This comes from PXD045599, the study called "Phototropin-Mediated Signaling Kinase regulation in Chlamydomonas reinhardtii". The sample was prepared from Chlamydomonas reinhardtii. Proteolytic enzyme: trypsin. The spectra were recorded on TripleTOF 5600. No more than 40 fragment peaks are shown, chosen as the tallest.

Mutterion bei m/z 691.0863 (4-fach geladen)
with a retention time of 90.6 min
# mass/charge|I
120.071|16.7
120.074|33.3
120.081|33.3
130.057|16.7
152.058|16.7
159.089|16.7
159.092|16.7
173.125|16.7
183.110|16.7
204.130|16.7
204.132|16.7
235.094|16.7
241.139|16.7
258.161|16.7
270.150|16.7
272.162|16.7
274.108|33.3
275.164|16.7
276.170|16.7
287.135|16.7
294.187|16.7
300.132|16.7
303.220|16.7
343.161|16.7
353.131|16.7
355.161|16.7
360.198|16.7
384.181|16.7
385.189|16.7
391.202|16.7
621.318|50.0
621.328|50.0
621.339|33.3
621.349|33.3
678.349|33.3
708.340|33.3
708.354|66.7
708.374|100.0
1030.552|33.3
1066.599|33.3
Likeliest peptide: GAASTLSESWVGDFSTVASTVSGSTTAGK
Probability correct: 60%
Lower-ranked matches: none in contention
Annotated peaks: immonium F 120.081, immonium W 159.092, y2 204.132, b4 287.135, y7 621.318, y8 708.354